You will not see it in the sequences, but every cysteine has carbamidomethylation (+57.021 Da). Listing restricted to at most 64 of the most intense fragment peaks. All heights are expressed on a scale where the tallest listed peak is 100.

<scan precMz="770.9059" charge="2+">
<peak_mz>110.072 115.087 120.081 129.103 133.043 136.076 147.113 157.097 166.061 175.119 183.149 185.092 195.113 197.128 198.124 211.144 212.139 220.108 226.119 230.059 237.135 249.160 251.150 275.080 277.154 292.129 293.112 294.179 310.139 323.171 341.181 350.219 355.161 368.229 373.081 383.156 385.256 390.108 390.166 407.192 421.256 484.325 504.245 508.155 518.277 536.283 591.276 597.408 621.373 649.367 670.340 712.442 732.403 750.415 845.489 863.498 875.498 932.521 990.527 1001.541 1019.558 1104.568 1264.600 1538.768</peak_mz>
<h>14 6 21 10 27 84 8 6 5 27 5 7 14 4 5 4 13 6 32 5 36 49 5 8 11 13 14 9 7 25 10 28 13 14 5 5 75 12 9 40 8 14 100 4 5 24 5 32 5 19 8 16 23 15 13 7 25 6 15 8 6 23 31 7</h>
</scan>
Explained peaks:
  310.139 y2
  407.192 y3
  504.245 y4
  591.276 y5
  237.135 b2
  350.219 b3
  421.256 b4
  536.283 b5
  649.367 b6
  750.415 b7
  863.498 b8
  292.129 y2-H2O
  293.112 y2-NH3
  390.166 y3-NH3
  518.277 b5-H2O
  732.403 b7-H2O
  845.489 b8-H2O
  932.521 b9-H2O
  1019.558 b10-H2O
  621.373 a6
  157.097 internal SP-CO
  185.092 internal SP
  195.113 internal PP
  198.124 internal PQ-CO
  226.119 internal PQ
  251.150 internal HI
  323.171 internal PPQ
  110.072 imm. H
  136.076 imm. Y
Suggested sequence: VHIADITLSSPPQY
Estimated confidence: 99%
Other candidates: none found
Monoisotopic mass: 1539.7933 Da
Precursor mass error: +2.6 ppm
Cleavages seen: 11 of 13
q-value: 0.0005

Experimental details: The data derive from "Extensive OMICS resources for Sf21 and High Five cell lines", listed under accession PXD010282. The study covers Spodoptera frugiperda and Trichoplusia ni. The sample: strain: Sf21; material: cells; extract: tryptic peptides, high pH reversed-phase prefractionated; method: MaxQuant Andromeda peak list, HCD FTMS. Proteins were proteolysed with trypsin. Fragment peaks have been charge-reduced to 1+ wherever their charge could be determined.